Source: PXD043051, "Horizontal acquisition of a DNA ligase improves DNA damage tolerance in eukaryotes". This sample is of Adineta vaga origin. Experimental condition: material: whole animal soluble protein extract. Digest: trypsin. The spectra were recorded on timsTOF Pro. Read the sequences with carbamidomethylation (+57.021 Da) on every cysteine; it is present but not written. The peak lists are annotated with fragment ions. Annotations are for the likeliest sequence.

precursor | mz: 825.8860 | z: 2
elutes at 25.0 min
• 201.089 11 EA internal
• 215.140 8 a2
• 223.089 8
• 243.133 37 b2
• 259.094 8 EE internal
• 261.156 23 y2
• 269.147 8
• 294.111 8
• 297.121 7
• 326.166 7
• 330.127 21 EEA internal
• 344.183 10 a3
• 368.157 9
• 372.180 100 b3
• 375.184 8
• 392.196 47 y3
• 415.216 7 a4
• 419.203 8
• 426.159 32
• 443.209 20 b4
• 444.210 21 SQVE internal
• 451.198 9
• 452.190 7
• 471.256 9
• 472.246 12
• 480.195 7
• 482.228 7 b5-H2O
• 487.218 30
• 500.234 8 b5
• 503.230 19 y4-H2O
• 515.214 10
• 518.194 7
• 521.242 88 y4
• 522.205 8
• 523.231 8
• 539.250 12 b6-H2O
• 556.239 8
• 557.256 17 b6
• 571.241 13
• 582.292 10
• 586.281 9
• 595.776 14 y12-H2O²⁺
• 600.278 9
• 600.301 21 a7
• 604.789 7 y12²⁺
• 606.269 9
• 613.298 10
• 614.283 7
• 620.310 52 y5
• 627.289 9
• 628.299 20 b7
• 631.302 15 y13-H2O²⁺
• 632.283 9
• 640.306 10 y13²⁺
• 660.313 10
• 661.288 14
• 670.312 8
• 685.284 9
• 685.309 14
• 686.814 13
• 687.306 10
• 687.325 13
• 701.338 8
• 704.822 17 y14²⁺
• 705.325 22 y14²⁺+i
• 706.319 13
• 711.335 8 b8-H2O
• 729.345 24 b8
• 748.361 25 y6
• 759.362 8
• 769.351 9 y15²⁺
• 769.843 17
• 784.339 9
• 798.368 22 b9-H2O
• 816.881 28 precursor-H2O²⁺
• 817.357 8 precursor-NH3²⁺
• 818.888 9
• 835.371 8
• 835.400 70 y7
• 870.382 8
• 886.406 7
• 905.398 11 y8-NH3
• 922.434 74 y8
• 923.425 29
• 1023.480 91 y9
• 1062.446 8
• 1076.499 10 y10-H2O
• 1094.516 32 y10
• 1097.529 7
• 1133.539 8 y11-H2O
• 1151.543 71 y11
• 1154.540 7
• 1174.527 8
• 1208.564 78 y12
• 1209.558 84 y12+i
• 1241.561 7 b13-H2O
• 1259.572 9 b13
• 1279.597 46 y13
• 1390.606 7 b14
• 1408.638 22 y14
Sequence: LEEAGGATSSQVEMNK (secure, 99%)
Calculated mass: 1649.7567 Da
Precursor mass error: +0.5 ppm
Explained intensity: 72%
Bond coverage: 14 of 15
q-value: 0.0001
Neutral mass: 1649.757 Da
Order taken from the database: N15-K16